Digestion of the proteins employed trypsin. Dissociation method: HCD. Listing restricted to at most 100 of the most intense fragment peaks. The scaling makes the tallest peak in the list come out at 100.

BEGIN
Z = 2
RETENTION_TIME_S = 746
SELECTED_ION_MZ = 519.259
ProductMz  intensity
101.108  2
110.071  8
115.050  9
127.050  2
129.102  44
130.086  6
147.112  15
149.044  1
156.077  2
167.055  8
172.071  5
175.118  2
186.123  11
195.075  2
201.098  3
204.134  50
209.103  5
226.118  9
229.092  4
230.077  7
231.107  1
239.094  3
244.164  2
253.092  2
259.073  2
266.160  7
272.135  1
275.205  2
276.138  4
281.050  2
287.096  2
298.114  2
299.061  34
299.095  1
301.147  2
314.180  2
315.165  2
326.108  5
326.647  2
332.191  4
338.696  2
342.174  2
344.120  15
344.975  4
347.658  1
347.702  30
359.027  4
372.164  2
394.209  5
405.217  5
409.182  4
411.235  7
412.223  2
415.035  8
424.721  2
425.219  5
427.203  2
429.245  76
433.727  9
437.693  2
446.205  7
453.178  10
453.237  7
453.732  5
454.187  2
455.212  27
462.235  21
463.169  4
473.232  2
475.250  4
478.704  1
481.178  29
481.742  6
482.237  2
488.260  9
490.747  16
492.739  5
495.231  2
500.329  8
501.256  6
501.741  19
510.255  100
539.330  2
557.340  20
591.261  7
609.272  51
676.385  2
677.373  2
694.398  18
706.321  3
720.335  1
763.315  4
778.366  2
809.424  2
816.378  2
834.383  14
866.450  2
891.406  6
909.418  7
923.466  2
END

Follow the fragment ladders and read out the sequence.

Precursor m/z 519.259, charge 2+, neutral mass 1036.503 Da.

Beginning at water plus a proton (19.018), read the y ions from the C-terminus:
y1 147.112: +128.094 = K
y2 204.134: +57.022 = G
y3 332.191: +128.057 = Q
y4 429.245: +97.054 = P
y5 557.340: +128.095 = K
y6 694.398: +137.058 = H
y7 809.424: +115.026 = D
y8 866.450: +57.026 = G
y9 923.466: +57.016 = G
MH+ - last y ion: 114.04 = a gap consistent with N, or G + G

b series from the N-terminal end, starting value H+ (1.007):
b(n) 115.050: +114.043 = a gap consistent with N, or G + G
b(n) 172.071: +57.021 = G
b(n) 229.092: +57.021 = G
b(n) 344.120: +115.028 = D
b(n) 481.178: +137.058 = H
b(n) 609.272: +128.094 = K
b(n) 706.321: +97.049 = P
b(n) 834.383: +128.062 = Q
b(n) 891.406: +57.023 = G
Last b ion to MH+ minus water: 128.09 = K

That gives [114.043 Da]GGDHKPQGK; these steps do not settle the rest.

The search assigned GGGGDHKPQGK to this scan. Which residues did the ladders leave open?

114.043: GG, 114.043 by calculation
Peptide mass: 1036.505 Da (calculated).

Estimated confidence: near certain, 99%
Peak identities:
101.11	immonium K
110.07	immonium H
115.05	b2
129.10	y1-H2O
130.09	y1-NH3
147.11	y1
172.07	b3
186.12	y2-H2O
201.10	a4
204.13	y2
226.12	internal PQ
229.09	b4
230.08	internal GGD
253.09	internal DH
266.16	internal HK
287.10	internal GGGD
314.18	y3-H2O
315.17	y3-NH3
326.11	b5-H2O
332.19	y3
344.12	b5
347.70	y6^2+
405.22	y7^2+
409.18	b9-NH3^2+
411.24	y4-H2O
424.72	y8-H2O^2+
429.25	y4
433.73	y8^2+
437.69	b10-NH3^2+
446.21	b10^2+
453.24	y9-H2O^2+
462.24	y9^2+
463.17	b6-H2O
481.18	b6
481.74	y10-H2O^2+
482.24	y10-NH3^2+
490.75	y10^2+
510.26	precursor-H2O^2+
557.34	y5
591.26	b7-H2O
609.27	b7
677.37	y6-NH3
694.40	y6
706.32	b8
809.42	y7
816.38	b9-H2O
834.38	b9
866.45	y8
891.41	b10
923.47	y9